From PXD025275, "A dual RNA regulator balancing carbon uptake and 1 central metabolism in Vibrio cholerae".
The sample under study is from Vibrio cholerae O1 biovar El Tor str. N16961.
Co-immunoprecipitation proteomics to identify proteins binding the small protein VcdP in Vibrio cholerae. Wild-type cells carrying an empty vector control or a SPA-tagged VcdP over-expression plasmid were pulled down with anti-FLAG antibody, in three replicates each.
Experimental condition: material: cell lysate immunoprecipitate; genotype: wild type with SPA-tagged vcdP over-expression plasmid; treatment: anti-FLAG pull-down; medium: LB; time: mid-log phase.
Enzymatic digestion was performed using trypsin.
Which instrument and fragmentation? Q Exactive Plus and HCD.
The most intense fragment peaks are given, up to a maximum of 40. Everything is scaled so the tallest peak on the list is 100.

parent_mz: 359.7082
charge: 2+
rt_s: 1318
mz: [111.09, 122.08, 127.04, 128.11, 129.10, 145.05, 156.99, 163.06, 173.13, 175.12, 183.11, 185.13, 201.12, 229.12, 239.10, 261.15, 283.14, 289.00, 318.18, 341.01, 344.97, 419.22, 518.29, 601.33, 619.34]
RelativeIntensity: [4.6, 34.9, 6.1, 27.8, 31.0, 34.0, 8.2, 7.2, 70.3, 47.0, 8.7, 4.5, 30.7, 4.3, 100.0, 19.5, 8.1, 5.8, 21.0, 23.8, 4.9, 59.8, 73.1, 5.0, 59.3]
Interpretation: VTVTGNK (0.99)
Mods: none
Elemental formula: C30H55N9O11
Mass error: -0.4 ppm
Cleavages seen: 5 of 6
Species: Vibrio cholerae
Precursor neutral mass: 717.402 Da
Labelled peaks: 518.29 is y5, 173.13 is a2, 419.22 is y4, 619.34 is y6, 129.10 is y1-H2O, 201.12 is b2, 318.18 is y3, 261.15 is y2, 183.11 is b2-H2O, 601.33 is y6-H2O